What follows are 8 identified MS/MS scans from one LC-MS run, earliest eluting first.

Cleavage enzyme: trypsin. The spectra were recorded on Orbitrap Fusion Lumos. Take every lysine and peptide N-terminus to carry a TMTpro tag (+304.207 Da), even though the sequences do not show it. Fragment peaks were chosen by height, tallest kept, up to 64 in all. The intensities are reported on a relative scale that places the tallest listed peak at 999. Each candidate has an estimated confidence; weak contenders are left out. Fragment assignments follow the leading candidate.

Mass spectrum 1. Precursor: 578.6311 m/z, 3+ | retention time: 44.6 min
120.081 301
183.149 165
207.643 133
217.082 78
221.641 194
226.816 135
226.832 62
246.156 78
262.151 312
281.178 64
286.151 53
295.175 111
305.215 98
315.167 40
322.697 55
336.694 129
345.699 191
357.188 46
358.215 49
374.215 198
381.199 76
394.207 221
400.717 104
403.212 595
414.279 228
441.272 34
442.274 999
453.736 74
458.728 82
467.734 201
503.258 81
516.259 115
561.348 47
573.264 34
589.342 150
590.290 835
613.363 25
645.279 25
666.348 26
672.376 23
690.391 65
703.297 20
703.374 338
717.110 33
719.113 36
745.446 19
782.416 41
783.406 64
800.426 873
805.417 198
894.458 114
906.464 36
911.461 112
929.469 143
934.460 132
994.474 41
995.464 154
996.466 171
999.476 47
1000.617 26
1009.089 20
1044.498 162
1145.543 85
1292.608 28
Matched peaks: y3 +AQR 374.215 | y4 +E 503.258 | y5 +S 590.290 | y6 +I 703.374 | y7 +P 800.426 | y7²⁺ 400.717 | y8 +E 929.469 | y9 +D 1044.498 | y10 +T 1145.543 | y11 +F 1292.608 | b1 +H 442.274 | b1²⁺ 221.641 | b2 +F 589.342 | b2²⁺ 295.175 | b3 +T 690.391 | b3²⁺ 345.699 | b4 +D 805.417 | b4²⁺ 403.212 | b5 +E 934.460 | b5²⁺ 467.734 | b6²⁺ +P 516.259 | y2-NH3 286.151 | y3-NH3 357.188 | y7-H2O 782.416 | y7-NH3 783.406 | y8-H2O 911.461 | b3-H2O 672.376 | b3-H2O²⁺ 336.694 | b4-H2O²⁺ 394.207 | b5-H2O²⁺ 458.728 | a1 414.279 | a2 561.348 | a5 906.464 | TD internal 217.082 | Imm-F 120.081 | tag ion 305.215
Hits:
1) HFTDEPISEAQR (almost certain)

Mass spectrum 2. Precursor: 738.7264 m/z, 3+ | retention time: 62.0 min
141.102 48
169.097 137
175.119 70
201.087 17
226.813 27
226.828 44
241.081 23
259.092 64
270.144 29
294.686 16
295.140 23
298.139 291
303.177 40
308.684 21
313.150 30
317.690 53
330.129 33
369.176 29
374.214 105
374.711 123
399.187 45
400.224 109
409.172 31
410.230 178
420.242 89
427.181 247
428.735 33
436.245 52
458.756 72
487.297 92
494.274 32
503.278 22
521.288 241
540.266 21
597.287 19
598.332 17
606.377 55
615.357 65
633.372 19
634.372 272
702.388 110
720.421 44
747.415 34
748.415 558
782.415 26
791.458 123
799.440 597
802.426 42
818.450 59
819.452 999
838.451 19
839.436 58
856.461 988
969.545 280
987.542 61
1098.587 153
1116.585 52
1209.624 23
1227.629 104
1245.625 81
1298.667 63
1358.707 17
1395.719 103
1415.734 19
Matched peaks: y1 +R 175.119 | y2 +Q 303.177 | y3 +A 374.214 | y4 +L 487.297 | y5 +Q 615.357 | y6 +S 702.388 | y7 +P 799.440 | y7²⁺ 400.224 | y8 +G 856.461 | y8²⁺ 428.735 | y9 +L 969.545 | y10 +E 1098.587 | y11 +E 1227.629 | y12 +A 1298.667 | y13 +P 1395.719 | b1 +D 420.242 | b2 +T 521.288 | b3 +I 634.372 | b4 +N 748.415 | b5 +A 819.452 | b7 +PA 987.542 | b8 +E 1116.585 | b9 +E 1245.625 | b10 +L 1358.707 | b11 +G 1415.734 | y5-NH3 598.332 | y7-NH3 782.415 | y8-H2O 838.451 | y8-NH3 839.436 | y11-H2O 1209.624 | b2-H2O 503.278 | b5-NH3 802.426 | a3 606.377 | a4 720.421 | a5 791.458 | AP-CO internal 141.102 | AP internal 169.097 | AE internal 201.087 | EE-H2O internal 241.081 | EE internal 259.092 | PSQ-H2O internal 295.140 | PAE internal 298.139 | PSQ internal 313.150 | AEE internal 330.129 | APAE internal 369.176 | PAEE internal 427.181 | PAEEL internal 540.266 | PAEELG internal 597.287
Hits:
1) DTINAPAEELGPSQLAQR (almost certain)

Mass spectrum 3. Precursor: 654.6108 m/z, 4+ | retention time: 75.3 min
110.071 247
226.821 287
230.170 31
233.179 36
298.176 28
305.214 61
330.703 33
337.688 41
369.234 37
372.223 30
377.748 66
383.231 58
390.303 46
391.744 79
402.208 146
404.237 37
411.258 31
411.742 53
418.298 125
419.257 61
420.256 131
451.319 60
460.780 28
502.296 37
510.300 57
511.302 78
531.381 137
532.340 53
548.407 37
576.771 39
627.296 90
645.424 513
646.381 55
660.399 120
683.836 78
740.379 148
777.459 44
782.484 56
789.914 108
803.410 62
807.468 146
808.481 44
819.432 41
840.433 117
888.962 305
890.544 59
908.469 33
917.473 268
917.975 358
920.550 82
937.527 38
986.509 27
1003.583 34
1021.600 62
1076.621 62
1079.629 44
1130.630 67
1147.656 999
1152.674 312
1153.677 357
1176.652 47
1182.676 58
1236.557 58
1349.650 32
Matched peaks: y5²⁺ 337.688 | y6 +E 803.410 | y6²⁺ 402.208 | y9²⁺ +SFD 576.771 | y10²⁺ +T 627.296 | y11²⁺ +I 683.836 | y12²⁺ +L 740.379 | y13²⁺ +V 789.914 | y14²⁺ +T 840.433 | y15²⁺ +P 888.962 | y16²⁺ +G 917.473 | b1 +L 418.298 | b2 +L 531.381 | b3 +N 645.424 | b4 +H 782.484 | b4²⁺ 391.744 | b5²⁺ +G 420.256 | y10-NH3 1236.557 | y11-NH3 1349.650 | y16-H2O²⁺ 908.469 | b4-NH3²⁺ 383.231 | b5-NH3²⁺ 411.742 | b7-H2O²⁺ 510.300 | a1 390.303 | PTV internal 298.176 | PTVL internal 411.258 | Imm-H 110.071 | tag ion 305.214 | y16²⁺ isotope 917.975
Hits:
1) LLNHGPTVLITSFDEQSQRR (almost certain)
Probably co-isolated: NIQFITLR, charge 2, m/z 654.90; its peaks: b2 532.340 | b3 660.399 | y6 777.459 | b4 807.468 | y7 890.544 | b5 920.550 | b6 1021.600

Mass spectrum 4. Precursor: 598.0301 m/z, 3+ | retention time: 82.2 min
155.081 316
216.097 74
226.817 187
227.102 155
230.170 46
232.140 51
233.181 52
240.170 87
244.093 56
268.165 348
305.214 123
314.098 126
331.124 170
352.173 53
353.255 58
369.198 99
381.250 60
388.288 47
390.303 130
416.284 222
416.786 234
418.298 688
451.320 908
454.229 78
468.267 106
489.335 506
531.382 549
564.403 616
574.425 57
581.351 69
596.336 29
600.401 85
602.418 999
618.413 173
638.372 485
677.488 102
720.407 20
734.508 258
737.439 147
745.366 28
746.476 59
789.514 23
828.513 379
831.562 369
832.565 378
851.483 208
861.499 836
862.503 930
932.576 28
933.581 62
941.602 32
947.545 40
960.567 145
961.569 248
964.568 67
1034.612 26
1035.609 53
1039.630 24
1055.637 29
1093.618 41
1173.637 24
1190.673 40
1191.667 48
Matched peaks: y2 +GR 232.140 | y3 +H 369.198 | y4 +V 468.267 | y5 +L 581.351 | y6 +G 638.372 | y7 +V 737.439 | y8 +N 851.483 | y9 +L 964.568 | y10 +E 1093.618 | y11 +P 1190.673 | b1 +L 418.298 | b2 +A 489.335 | b3 +L 602.418 | b5 +PE 828.513 | b6 +L 941.602 | b7 +N 1055.637 | y3-NH3 352.173 | y7-NH3 720.407 | y9-NH3 947.545 | y11-NH3 1173.637 | a1 390.303 | a3 574.425 | PELN internal 454.229 | tag ion 305.214 | y11 isotope 1191.667
Hits:
1) LALPELNVGLVHGR (almost certain)
Probably co-isolated: IISQDVPGLLK, charge 3, m/z 597.71; its peaks: y1 451.320 | b2 531.382 | y2 564.403 | b3 618.413 | y3 677.488 | y4 734.508 | b4 746.476 | y5 831.562 | b5 861.499 | b6 960.567

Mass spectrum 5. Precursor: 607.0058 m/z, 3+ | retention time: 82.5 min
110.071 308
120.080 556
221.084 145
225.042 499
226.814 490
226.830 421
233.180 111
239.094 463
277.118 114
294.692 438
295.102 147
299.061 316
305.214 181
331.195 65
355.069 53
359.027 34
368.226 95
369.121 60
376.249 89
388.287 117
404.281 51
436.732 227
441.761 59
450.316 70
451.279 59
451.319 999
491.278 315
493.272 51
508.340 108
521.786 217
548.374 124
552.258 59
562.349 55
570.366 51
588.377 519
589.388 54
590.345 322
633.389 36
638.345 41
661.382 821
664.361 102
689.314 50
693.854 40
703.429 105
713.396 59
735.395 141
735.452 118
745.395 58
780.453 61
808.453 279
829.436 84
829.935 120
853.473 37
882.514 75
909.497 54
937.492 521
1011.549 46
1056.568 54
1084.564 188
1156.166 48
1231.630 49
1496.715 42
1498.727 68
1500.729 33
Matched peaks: y1 +K 451.319 | y2 +H 588.377 | y2²⁺ 294.692 | y3 +F 735.452 | y3²⁺ 368.226 | y4 +F 882.514 | y4²⁺ 441.761 | y5 +E 1011.549 | b1 +A 376.249 | b2 +D 491.278 | b3 +V 590.345 | b4 +A 661.382 | b5 +F 808.453 | b6 +E 937.492 | b7 +F 1084.564 | b8 +F 1231.630 | y2-H2O 570.366 | a3 562.349 | a4 633.389 | a5 780.453 | a6 909.497 | a7 1056.568 | FE internal 277.118 | Imm-H 110.071 | Imm-F 120.080 | tag ion 305.214
Hits:
1) ADVAFEFFHK (almost certain)

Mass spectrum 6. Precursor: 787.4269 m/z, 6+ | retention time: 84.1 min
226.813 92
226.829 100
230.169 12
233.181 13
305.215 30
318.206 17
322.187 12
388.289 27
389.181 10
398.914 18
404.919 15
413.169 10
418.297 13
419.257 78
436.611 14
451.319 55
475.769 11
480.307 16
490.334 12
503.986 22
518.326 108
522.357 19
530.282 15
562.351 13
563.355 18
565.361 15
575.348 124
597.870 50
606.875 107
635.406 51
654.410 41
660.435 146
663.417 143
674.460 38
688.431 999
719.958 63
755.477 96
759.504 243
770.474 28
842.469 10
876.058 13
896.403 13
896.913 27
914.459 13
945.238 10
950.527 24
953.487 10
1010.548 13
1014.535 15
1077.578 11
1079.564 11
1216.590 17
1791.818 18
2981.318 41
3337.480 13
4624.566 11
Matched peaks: y2 +FR 322.187 | y4 +AH 530.282 | y7 +AQL 842.469 | y10 +MNE 1216.590 | y15 1791.818 | y15²⁺ 896.403 | y20³⁺ 914.459 | b5²⁺ 563.355 | b6²⁺ +S 606.875 | b7²⁺ +I 663.417 | b8²⁺ +L 719.958 | b9²⁺ +A 755.477 | b12²⁺ +IAG 876.058 | y8-H2O 953.487 | b6-H2O²⁺ 597.870 | b7-H2O²⁺ 654.410 | PYQ internal 389.181 | PGEE internal 413.169 | PYQEK internal 950.527 | tag ion 305.215
Hits:
1) KTSSLSILAIAGVEPYQEKPGEEYMNEAQLAHFR (highly likely)

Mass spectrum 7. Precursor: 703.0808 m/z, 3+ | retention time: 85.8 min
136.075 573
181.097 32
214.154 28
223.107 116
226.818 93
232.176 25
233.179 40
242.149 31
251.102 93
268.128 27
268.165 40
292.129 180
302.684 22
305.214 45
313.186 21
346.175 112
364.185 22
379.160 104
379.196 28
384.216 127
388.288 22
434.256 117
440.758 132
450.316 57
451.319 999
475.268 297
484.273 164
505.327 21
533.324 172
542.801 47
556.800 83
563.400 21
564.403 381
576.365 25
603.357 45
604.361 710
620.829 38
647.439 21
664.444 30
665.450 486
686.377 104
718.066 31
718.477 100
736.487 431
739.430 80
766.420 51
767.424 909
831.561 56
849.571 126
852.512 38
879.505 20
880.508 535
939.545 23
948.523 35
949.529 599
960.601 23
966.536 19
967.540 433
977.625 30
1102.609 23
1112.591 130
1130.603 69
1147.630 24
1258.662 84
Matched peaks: y1 +K 451.319 | y2 +I 564.403 | y3 +T 665.450 | y4 +A 736.487 | y5 +L 849.571 | y6 +Q 977.625 | b1 +E 434.256 | b2 +V 533.324 | b3 +A 604.361 | b4 +Y 767.424 | b5 +L 880.508 | b6 +S 967.540 | b7 +Y 1130.603 | b8 +Q 1258.662 | y3-H2O 647.439 | y4-H2O 718.477 | y5-H2O 831.561 | y6-NH3 960.601 | b6-H2O 949.529 | b7-H2O 1112.591 | a2 505.327 | a3 576.365 | a4 739.430 | a5 852.512 | a6 939.545 | a7 1102.609 | QL-CO internal 214.154 | SY-CO internal 223.107 | QL internal 242.149 | SY internal 251.102 | YQ internal 292.129 | QLA internal 313.186 | YLS-H2O internal 346.175 | YLS internal 364.185 | SYQ internal 379.160 | Imm-Y 136.075 | tag ion 305.214
Hits:
1) EVAYLSYQLATIK (almost certain)

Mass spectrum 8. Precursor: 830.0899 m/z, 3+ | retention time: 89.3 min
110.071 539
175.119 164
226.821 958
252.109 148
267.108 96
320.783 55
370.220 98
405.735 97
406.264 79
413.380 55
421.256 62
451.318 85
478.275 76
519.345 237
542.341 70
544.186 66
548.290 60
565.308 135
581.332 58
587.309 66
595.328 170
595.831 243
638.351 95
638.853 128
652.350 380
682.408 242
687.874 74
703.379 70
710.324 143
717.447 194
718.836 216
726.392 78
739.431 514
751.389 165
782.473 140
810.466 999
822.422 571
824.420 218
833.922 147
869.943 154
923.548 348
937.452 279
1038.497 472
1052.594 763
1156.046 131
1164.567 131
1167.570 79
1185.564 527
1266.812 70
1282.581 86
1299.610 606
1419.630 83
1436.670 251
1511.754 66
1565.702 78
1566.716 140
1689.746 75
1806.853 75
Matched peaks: y1 +R 175.119 | y3 +FV 421.256 | y4 +G 478.275 | y5 +S 565.308 | y6 +W 751.389 | y7 +A 822.422 | y8 +D 937.452 | y9 +T 1038.497 | y10 +F 1185.564 | y11 +N 1299.610 | y12 +H 1436.670 | y12²⁺ 718.836 | y13 +E 1565.702 | y16 +GAL 1806.853 | b1 +T 406.264 | b2 +L 519.345 | b3 +Y 682.408 | b4 +G 739.431 | b5 +A 810.466 | b6 +L 923.548 | b7 +E 1052.594 | b8²⁺ +H 595.328 | b9²⁺ +N 652.350 | b12²⁺ +FTD 833.922 | y11-NH3 1282.581 | y12-NH3 1419.630 | y12-NH3²⁺ 710.324 | a5 782.473 | precursor-NH3³⁺ 824.420 | HN internal 252.109 | EH internal 267.108 | Imm-H 110.071 | b8²⁺ isotope 595.831 | y13 isotope 1566.716
Hits:
1) TLYGALEHNFTDAWSGFVR (almost certain)